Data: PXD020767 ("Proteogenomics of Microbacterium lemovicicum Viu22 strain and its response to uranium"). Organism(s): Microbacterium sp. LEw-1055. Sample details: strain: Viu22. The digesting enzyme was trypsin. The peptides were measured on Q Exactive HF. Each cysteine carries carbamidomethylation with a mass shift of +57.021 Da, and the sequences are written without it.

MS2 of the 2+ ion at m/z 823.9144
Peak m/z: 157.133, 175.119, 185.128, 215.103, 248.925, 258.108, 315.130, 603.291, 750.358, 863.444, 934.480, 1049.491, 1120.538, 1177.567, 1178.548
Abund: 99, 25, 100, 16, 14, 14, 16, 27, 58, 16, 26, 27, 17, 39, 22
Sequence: ALVDAGADAIFPEAMR
ID confidence: almost certain
Other contenders: none
Modifications: none | Calculated monoisotopic mass: 1645.8134 Da | Error: +0.5 ppm | Explained intensity: 88% | Backbone bonds with an ion: 8 of 15 | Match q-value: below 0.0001 | Protein match: Methylisocitrate lyase (prpB, A0A4Y3QP70) | Position in protein: 179-194 | Measured neutral mass: 1645.814 Da
Peak assignments: 175.119: y1; 603.291: y5; 750.358: y6; 863.444: y7; 934.480: y8; 1120.538: y10; 1177.567: y11; 185.128: b2; 157.133: a2; 215.103: internal-VD; 258.108: internal-ADA; 315.130: internal-DAGA